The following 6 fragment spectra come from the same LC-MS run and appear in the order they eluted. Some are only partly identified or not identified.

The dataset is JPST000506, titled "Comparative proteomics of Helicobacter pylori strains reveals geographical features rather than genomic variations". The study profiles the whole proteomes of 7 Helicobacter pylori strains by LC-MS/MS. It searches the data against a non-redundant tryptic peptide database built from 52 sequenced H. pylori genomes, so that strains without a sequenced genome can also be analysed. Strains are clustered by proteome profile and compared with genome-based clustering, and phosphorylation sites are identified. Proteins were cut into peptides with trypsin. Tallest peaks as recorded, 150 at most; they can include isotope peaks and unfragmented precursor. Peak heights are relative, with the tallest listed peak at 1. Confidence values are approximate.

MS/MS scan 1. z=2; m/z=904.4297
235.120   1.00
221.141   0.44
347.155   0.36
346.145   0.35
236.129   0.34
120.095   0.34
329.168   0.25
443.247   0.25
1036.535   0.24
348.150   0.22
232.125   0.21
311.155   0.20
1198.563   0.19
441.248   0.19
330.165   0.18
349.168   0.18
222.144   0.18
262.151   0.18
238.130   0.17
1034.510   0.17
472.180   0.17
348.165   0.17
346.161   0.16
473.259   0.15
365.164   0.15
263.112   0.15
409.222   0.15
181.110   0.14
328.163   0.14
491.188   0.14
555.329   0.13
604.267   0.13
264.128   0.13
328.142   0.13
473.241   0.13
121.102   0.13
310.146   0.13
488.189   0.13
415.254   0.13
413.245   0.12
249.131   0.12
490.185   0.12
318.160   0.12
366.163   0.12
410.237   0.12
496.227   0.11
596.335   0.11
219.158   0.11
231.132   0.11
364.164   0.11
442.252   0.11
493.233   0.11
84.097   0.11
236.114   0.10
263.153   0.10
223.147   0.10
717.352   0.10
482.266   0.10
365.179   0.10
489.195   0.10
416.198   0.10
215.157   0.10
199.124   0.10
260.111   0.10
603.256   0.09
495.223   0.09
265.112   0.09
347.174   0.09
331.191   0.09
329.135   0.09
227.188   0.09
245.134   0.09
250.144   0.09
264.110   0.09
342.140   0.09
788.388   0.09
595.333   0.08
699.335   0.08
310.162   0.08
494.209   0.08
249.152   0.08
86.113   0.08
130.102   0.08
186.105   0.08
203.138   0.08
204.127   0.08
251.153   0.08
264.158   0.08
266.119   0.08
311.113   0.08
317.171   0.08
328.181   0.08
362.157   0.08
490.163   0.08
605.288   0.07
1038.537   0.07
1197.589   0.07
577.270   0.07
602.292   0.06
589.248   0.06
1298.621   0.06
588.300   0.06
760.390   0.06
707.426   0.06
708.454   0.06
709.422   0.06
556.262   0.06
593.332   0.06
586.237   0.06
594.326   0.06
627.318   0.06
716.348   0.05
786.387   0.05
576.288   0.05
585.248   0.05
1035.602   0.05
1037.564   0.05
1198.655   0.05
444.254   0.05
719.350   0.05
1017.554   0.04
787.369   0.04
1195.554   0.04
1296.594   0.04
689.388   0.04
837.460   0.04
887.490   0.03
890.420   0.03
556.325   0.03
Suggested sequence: unidentified

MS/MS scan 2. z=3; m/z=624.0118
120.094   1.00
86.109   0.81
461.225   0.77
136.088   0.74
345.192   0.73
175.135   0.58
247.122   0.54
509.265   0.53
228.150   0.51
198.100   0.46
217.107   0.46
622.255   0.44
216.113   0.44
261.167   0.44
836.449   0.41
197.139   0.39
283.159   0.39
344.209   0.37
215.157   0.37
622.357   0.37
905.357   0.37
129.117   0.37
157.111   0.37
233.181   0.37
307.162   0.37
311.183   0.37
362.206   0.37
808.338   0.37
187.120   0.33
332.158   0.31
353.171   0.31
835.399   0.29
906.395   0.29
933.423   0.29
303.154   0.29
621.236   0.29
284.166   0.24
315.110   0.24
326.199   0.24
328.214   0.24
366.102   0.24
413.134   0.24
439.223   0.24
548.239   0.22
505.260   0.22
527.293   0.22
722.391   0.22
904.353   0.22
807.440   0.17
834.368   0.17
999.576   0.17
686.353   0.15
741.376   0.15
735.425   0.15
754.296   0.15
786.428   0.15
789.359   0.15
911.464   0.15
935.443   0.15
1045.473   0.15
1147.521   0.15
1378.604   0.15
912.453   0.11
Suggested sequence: unknown

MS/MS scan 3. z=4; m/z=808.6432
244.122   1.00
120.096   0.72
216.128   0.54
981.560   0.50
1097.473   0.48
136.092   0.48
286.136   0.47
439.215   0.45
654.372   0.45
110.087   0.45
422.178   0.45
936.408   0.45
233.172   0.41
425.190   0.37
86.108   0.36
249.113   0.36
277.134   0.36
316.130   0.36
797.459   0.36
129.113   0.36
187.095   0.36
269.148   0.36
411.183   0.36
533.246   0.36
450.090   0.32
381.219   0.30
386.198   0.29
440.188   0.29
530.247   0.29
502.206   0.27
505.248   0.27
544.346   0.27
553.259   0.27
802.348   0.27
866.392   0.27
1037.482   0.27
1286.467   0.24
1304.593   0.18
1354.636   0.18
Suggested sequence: unidentified

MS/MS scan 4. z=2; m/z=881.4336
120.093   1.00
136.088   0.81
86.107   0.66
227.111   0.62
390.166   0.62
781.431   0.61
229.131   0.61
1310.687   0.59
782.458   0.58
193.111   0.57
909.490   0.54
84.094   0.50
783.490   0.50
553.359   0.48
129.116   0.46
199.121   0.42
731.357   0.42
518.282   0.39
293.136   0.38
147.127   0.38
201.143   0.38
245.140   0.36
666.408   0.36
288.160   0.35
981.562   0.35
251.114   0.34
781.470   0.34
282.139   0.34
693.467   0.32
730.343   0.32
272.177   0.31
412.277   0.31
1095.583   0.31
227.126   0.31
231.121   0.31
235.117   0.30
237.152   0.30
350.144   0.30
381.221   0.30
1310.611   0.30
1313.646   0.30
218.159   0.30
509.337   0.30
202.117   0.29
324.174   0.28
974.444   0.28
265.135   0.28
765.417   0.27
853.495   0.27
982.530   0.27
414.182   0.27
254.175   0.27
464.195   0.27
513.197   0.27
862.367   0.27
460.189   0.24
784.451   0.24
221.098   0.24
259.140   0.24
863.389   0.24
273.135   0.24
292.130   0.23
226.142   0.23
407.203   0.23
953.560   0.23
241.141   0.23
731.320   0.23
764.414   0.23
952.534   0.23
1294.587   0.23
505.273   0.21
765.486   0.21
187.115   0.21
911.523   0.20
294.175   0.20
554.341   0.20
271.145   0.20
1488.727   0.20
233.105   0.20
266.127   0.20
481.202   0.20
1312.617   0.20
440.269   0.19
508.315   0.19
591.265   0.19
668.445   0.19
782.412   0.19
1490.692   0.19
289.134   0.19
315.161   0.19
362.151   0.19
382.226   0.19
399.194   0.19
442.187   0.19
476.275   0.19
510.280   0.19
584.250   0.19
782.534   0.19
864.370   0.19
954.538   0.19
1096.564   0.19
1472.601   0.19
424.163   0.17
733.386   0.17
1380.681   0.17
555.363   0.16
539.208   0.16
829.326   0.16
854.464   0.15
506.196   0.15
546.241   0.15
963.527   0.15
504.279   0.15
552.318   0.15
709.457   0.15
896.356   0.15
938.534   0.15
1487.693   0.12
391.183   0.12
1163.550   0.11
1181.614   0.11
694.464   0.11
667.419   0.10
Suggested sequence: no reliable match

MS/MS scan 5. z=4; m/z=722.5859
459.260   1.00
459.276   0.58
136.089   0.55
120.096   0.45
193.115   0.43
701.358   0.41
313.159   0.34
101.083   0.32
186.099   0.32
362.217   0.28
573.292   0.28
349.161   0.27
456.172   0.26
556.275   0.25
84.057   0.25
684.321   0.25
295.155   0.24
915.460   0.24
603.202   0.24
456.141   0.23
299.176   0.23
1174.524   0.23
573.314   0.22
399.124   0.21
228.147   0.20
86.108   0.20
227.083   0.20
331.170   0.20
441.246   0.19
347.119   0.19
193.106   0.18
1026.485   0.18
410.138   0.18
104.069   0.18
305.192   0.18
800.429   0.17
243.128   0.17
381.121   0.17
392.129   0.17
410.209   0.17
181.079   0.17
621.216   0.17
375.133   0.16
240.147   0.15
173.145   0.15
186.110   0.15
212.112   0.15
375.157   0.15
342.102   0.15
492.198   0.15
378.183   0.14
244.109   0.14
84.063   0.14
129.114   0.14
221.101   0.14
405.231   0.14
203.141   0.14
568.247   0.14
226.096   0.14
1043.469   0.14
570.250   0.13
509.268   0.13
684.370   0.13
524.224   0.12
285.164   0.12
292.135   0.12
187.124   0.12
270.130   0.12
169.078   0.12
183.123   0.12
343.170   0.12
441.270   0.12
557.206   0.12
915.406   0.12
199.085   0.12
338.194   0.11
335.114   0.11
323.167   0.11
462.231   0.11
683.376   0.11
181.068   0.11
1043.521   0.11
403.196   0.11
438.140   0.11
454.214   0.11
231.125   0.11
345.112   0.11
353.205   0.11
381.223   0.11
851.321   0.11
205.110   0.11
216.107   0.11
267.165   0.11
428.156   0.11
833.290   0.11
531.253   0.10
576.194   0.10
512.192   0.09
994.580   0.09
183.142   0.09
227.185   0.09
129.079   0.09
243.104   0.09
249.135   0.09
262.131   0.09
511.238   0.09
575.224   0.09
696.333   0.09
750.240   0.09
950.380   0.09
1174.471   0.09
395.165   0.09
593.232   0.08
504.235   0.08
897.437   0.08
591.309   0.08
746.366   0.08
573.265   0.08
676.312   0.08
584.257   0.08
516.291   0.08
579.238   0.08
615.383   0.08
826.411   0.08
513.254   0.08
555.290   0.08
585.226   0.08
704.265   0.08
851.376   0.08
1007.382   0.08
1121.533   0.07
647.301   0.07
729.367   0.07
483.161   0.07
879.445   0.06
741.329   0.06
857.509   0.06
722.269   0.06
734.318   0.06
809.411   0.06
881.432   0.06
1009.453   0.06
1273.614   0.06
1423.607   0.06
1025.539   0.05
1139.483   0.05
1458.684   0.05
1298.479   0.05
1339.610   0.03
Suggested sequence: not identified

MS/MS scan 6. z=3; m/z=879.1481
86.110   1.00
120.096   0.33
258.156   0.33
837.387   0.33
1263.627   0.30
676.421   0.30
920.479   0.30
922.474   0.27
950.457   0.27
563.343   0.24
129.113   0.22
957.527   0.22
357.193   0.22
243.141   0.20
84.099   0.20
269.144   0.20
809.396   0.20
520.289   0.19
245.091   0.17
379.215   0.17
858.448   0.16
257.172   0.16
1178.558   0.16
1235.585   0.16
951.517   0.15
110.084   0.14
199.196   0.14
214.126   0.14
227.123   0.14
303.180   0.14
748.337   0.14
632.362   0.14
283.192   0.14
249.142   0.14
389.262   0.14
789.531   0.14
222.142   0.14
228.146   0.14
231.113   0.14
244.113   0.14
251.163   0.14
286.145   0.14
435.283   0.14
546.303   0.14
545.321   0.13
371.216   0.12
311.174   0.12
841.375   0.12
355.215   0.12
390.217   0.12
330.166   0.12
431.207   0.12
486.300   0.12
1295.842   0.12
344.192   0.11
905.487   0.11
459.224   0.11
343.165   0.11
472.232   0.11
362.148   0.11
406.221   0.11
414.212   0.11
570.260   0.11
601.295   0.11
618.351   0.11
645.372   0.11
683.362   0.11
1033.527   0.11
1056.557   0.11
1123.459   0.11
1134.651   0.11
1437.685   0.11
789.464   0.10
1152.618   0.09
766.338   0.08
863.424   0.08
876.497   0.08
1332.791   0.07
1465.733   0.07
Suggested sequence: QIHLAIISEEELLILGLTEMLEK - 90%
Peak annotations:
y4 520.29
y7 863.42
y8 920.48
y9 1033.53
b3 379.22
b5 563.34
b6 676.42
b7 789.53
b8 876.50
b10 1134.65
b11 1263.63
b11++ 632.36
y2-H2O 258.16
y3-H2O 371.22
b5-H2O 545.32
b5-NH3 546.30